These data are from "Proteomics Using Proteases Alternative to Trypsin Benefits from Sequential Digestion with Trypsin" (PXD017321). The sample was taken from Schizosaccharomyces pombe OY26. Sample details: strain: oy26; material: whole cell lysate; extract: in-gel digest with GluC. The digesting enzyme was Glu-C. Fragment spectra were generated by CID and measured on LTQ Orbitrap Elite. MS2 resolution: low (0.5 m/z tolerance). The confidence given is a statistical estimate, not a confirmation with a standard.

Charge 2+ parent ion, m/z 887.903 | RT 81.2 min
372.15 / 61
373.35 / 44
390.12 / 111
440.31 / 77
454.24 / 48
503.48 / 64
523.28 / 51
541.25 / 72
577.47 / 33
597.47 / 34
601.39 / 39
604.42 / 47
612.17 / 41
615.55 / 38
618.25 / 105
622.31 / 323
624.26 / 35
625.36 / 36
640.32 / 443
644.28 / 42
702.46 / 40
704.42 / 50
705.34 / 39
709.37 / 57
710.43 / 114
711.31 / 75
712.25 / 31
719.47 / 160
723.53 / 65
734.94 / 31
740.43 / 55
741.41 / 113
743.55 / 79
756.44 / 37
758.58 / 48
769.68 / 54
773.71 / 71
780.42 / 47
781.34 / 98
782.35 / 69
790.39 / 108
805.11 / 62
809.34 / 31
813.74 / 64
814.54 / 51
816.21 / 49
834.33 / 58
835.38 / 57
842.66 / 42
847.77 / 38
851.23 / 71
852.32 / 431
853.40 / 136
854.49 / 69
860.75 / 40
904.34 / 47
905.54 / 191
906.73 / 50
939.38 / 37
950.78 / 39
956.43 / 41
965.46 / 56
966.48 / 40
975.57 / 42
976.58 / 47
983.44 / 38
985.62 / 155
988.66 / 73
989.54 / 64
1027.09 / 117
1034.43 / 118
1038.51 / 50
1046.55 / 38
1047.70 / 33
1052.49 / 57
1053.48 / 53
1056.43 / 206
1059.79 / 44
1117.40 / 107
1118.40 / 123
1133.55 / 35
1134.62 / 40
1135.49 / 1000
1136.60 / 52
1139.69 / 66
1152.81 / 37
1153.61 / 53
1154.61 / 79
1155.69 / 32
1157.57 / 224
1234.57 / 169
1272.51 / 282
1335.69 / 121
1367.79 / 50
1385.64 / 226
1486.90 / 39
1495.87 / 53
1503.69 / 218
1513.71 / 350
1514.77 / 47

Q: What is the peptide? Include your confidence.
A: AAEPATVTEDATDLQNE
How sure: 0.99

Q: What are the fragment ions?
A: y3-H2O+ = 372.15, y3+ = 390.12, b5+ = 440.31, b6-H2O+ = 523.28, b6+ = 541.25, y5+ = 618.25, b7-H2O+ = 622.31, b7+ = 640.32, y6+ = 719.47, b8+ = 741.41, y7+ = 790.39, y8+ = 905.54, y8+ 13C = 906.73, b10+ = 985.62, y9+ = 1034.43, b11-H2O+ = 1038.51, b11+ = 1056.43, y10-H2O+ = 1117.40, y10-NH3+ = 1118.40, y10+ = 1135.49, y10+ 13C = 1136.60, b12+ = 1157.57, y11+ = 1234.57, b13+ = 1272.51, y12+ = 1335.69, b14+ = 1385.64, y14+ = 1503.69, b15+ = 1513.71, b15+ 13C = 1514.77

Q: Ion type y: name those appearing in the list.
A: y3, y5, y6, y7, y8, y9, y10, y11, y12 and y14.

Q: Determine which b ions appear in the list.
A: b5, b6, b7, b8, b10, b11, b12, b13, b14 and b15.